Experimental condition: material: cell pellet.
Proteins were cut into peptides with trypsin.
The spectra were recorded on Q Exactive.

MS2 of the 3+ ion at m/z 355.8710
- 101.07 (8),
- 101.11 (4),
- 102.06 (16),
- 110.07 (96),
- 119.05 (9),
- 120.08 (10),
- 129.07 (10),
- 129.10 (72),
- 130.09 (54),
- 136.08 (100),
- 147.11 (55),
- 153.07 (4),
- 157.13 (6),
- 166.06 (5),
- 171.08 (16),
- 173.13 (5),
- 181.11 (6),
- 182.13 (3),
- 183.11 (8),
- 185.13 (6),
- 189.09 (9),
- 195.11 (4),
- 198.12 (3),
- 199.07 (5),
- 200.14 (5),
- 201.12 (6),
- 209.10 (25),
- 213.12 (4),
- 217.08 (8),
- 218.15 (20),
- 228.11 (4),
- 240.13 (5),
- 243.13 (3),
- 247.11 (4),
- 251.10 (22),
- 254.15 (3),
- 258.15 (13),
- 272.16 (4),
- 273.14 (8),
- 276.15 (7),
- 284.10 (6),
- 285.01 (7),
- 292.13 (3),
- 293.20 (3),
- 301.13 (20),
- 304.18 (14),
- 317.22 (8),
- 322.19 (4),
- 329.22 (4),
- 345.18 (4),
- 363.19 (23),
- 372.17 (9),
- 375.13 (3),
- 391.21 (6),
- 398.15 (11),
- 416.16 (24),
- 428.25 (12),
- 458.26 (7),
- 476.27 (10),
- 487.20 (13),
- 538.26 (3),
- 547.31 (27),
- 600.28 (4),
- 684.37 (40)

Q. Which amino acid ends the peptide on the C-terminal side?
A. That is lysine (K).

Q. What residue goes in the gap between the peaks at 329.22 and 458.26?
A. Gap: 129.04 | Match: glutamate (E) | Residue mass: 129.04

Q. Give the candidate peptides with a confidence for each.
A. KSLEYQVAK
How sure: 99%
Close rivals: none found

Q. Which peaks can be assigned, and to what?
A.
y1 147.11
y2 218.15
y3 317.22
b3 329.22
b4 458.26
y1-H2O 129.10
y1-NH3 130.09
y2-H2O 200.14
y2-NH3 201.12
y4-NH3 428.25
b2-H2O 198.12
a1 101.11
Q immonium 101.07
E immonium 102.06
Y immonium 136.08
Further peaks fit a co-eluting peptide: TDYHALSEK (3+), giving b2 217.08, y2 276.15, y3 363.19, y4 476.27, y5 547.31, y6 684.37